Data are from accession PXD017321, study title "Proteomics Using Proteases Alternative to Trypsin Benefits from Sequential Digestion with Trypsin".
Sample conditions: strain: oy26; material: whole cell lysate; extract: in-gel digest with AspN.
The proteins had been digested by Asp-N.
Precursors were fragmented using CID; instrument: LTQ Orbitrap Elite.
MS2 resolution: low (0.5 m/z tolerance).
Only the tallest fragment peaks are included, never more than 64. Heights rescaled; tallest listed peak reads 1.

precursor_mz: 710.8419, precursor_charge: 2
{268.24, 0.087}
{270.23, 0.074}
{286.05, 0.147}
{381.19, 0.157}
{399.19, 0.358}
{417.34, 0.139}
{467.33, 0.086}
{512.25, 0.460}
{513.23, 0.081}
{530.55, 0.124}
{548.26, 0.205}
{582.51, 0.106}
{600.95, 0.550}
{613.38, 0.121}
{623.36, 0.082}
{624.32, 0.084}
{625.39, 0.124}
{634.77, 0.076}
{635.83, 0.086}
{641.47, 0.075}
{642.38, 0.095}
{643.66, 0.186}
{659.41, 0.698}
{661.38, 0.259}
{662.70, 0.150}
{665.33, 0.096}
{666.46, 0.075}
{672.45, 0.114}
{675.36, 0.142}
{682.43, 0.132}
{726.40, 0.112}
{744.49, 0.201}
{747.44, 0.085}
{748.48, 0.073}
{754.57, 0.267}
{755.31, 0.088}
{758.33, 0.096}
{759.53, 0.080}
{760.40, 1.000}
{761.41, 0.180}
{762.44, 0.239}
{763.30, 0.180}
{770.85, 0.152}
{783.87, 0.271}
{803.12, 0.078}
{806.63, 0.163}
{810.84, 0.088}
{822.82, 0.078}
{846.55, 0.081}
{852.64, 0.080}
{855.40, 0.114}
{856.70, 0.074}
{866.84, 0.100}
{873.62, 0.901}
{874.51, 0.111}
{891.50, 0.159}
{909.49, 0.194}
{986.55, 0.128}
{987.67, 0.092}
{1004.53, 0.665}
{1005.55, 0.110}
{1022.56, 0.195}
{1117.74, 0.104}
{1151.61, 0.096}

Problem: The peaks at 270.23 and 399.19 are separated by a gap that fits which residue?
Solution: It works out to 128.96, which fits glutamate (E) (residue mass 129.04).

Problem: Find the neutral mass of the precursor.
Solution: 1419.669 Da, obtained as 2 × (m/z − 1.00728).

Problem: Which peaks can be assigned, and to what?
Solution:
mz,ion
270.23,y2
399.19,y3
512.25,y4
659.41,y5
760.40,y6
873.62,y7
1004.53,y8
1117.74,y9
417.34,b4
548.26,b5
661.38,b6
762.44,b7
909.49,b8
1022.56,b9
1151.61,b10
641.47,y5-H2O
986.55,y8-H2O
600.95,y10-H2O^2
286.05,b3-H2O
744.49,b7-H2O
891.50,b8-H2O
513.23,y4 iso1
761.41,y6 iso1
874.51,y7 iso1
987.67,y8-H2O iso1
1005.55,y8 iso1

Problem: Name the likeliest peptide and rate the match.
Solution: DSTLMLTFIENH
Assignment confidence: 0.99

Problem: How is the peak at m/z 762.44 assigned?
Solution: That peak, m/z 762.44, is b7: the first 7 residues (DSTLMLT), charge 1+.

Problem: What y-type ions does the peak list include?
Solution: y2, y3, y4, y5, y6, y7, y8 and y9.